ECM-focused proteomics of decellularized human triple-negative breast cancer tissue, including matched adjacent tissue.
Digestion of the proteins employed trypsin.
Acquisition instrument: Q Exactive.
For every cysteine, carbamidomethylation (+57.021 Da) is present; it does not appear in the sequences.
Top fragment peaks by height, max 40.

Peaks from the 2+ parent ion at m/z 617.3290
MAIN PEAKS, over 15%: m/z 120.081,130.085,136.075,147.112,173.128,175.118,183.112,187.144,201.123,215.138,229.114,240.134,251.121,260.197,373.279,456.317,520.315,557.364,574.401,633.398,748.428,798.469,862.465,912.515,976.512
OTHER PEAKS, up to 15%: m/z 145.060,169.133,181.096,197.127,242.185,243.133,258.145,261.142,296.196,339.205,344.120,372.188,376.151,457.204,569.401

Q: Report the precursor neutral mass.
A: 1232.643 Da, found by subtracting 1.00728 from the m/z and multiplying the difference by 2.

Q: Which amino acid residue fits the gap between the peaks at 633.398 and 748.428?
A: The step is 115.030; aspartate (D) has residue mass 115.027 and matches it.

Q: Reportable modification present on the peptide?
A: Yes, specifically carbamylation on the N-terminus and oxidation on M7.

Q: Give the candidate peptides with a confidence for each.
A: [Carbamyl]-TLNNDIM[Oxidation]LIK
P(correct): 0.90

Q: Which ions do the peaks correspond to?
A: [(147.112, "y1"), (260.197, "y2"), (373.279, "y3"), (520.315, "y4"), (633.398, "y5"), (748.428, "y6"), (862.465, "y7"), (976.512, "y8"), (145.060, "b1"), (258.145, "b2"), (372.188, "b3"), (130.085, "y1-NH3"), (242.185, "y2-H2O"), (456.317, "y4-CH4SO"), (569.401, "y5-CH4SO"), (798.469, "y7-CH4SO"), (912.515, "y8-CH4SO"), (240.134, "b2-H2O"), (344.120, "internal NND"), (376.151, "internal DIM[Oxidation]"), (457.204, "internal LNND")]

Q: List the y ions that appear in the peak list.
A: y1, y2, y3, y4, y5, y6, y7 and y8.